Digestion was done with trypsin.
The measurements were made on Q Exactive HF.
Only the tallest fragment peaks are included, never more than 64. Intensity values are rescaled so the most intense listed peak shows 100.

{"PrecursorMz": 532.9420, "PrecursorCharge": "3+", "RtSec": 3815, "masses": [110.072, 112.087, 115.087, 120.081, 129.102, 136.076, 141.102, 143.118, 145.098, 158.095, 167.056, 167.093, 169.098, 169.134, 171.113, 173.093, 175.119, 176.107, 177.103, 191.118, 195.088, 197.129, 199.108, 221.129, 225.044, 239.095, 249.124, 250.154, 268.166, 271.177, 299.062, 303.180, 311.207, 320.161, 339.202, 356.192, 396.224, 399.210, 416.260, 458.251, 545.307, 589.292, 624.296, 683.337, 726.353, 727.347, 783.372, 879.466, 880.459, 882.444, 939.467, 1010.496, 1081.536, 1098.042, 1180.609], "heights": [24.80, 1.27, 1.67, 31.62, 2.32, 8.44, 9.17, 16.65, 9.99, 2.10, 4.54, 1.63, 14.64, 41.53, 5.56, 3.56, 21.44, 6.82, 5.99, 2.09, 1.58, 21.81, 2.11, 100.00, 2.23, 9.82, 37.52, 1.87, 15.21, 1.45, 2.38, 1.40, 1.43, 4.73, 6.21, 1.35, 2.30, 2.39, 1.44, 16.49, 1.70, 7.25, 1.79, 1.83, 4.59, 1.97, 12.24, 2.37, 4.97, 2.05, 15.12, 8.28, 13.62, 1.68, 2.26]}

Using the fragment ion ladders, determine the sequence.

Precursor at m/z 532.9420 and 3+, hence neutral mass 1595.804 Da.

In the y series, reading runs from the C-terminus and begins at water plus a proton (19.018):
y1 175.119: +156.101 = R
y3 458.251: +283.132 = a gap consistent with P + W
y4 589.292: +131.041 = M
y5 726.353: +137.061 = H
y6 783.372: +57.019 = G
y7 882.444: +99.072 = V
y8 939.467: +57.023 = G
y9 1010.496: +71.029 = A
y10 1081.536: +71.040 = A
y11 1180.609: +99.073 = V
How far from the last y ion to MH+? 416.20 = residues left unassigned

Reading the b ions from the N-terminus, with a proton (1.007) as the start:
b2 249.124: +248.117 = a gap consistent with F + T
b3 320.161: +71.037 = A

Between the cleavages of b 320.161 and y 1180.609, by the precursor mass: 97.05 = P

So far the sequence reads <gap 248.117>APVAAGVGHM<gap 283.132>R, with masses in place of the unread parts.

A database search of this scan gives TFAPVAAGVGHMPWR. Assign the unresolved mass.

The gap of 248.117 is TF, calculated 248.116.
The gap of 283.132 is PW, calculated 283.132.
Calculated mass 1595.803 Da; observed 1595.804 Da.

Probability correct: 0.99
Peak labels:
m/z 221.129: a2
m/z 169.134: int PV-CO
m/z 249.124: b2
m/z 120.081: immonium F
m/z 110.072: immonium H
m/z 197.129: int PV
m/z 175.119: y1
m/z 143.118: int VA-CO
m/z 458.251: y3
m/z 268.166: int APV
m/z 939.467: y8
m/z 169.098: int AP
m/z 1081.536: y10
m/z 783.372: y6
m/z 141.102: int AP-CO
m/z 1010.496: y9
m/z 589.292: y4
m/z 339.202: int APVA
m/z 171.113: int VA
m/z 320.161: b3
m/z 726.353: y5
m/z 396.224: int PVAAG
m/z 1180.609: y11
m/z 882.444: y7
m/z 167.093: int GH-CO
m/z 195.088: int GH
m/z 112.087: immonium R-NH3